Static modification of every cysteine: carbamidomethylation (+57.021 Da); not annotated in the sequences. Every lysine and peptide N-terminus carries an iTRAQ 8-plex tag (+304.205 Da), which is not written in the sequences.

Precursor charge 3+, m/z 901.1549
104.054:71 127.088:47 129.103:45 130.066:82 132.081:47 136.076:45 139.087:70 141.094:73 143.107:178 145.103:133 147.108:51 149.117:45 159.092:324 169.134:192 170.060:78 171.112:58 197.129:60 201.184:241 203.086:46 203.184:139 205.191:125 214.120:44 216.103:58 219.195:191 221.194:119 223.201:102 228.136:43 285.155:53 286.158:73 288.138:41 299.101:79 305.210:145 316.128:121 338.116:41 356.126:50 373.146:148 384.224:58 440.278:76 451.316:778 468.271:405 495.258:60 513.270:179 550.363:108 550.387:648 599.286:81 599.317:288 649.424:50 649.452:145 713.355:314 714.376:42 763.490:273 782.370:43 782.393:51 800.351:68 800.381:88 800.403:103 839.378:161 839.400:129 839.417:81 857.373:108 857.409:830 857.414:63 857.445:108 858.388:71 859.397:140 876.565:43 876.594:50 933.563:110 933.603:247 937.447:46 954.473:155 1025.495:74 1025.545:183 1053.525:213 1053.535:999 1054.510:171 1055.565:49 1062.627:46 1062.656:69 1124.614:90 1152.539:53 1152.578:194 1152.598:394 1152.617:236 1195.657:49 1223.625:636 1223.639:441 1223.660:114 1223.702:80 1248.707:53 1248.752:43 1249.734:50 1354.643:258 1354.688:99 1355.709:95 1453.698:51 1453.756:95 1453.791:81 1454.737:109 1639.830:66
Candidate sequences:
1. YMNSGPVVAMVWEGLNVVK 99%
Chemical formula: C109[13C]14H197N29[15N]2O32S2 | Mass error: -6.1 ppm | Share of listed intensity explained: 51% | Cleavages seen: 18 of 18 | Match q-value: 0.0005 | Organism: Felis catus | Order taken from the database: none
Peak identities:
  104.054 imm M
  136.076 imm Y
  159.092 imm W
  169.134 internal PV-CO
  171.112 internal VA
  197.129 internal PV
  203.086 internal AM
  214.120 internal NV
  228.136 internal LN
  285.155 internal GLN
  305.210 cleaved tag
  316.128 internal WE
  384.224 internal GLNV
  440.278 a1
  451.316 y1
  468.271 b1
  550.387 y2
  599.317 b2
  649.452 y3
  713.355 b3
  763.490 y4
  782.370 b4-H2O
  800.381 b4
  839.400 b5-H2O
  857.414 b5
  876.594 y5
  933.603 y6
  937.447 b6-NH3
  954.473 b6
  1025.545 a7
  1053.535 b7
  1062.656 y7
  1124.614 a8
  1152.598 b8
  1223.639 b9
  1248.707 y8
  1354.688 b10
  1453.756 b11
  1639.830 b12

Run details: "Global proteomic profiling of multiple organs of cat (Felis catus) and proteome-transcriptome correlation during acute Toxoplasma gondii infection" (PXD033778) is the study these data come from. Derived from Felis catus. Recorded for this sample: time: 7 days post-infection. Peptides were generated by digestion with trypsin. Spectra were acquired on TripleTOF 5600.